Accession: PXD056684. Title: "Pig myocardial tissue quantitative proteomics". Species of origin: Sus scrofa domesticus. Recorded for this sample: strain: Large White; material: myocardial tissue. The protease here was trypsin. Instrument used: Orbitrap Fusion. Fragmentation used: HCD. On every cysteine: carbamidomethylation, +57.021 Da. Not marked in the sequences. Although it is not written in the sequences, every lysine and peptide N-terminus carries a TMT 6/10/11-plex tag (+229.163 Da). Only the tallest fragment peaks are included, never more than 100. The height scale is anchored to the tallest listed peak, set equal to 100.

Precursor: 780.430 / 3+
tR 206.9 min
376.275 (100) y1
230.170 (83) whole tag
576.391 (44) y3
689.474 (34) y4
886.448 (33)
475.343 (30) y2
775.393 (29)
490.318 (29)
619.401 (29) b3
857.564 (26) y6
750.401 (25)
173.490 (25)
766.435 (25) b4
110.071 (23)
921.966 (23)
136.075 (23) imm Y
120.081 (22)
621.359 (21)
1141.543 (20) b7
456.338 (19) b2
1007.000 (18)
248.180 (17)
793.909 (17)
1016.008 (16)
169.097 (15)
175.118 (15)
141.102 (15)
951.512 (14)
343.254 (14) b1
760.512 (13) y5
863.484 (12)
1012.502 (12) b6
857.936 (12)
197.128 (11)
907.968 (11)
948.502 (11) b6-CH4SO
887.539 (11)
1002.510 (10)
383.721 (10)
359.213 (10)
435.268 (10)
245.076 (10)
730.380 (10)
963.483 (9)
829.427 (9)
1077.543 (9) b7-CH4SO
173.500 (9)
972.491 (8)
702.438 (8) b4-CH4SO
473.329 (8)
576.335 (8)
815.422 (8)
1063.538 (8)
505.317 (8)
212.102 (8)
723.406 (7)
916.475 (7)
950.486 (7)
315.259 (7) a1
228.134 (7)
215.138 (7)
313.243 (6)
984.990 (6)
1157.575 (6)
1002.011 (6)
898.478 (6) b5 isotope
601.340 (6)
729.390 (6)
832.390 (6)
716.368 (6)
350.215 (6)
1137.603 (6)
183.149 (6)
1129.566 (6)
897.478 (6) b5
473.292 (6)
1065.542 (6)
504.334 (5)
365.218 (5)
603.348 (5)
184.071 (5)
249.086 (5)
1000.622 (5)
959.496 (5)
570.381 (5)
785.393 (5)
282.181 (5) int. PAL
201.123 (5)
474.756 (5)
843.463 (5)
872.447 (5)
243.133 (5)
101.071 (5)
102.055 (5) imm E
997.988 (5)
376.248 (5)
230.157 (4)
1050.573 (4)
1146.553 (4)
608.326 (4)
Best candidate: ILYM[Oxidation]MDEINNPALTVK, firm
Modifications: oxidation on M4; Formula: C99[13C]8H177N21[15N]2O30S2; Calculated monoisotopic mass: 2338.2682 Da; Observed mass: 2338.268 Da; Order not fixed by the main ion series: I8-N10
Likely also present: FQAFLDVSHFTPDEVTVR, charge 3, m/z 779.74; its peaks: 175.118 is y1, 576.335 is b3, 603.348 is y5, 723.406 is b4, 815.422 is y7, 916.475 is y8, 951.512 is b6, 1063.538 is y9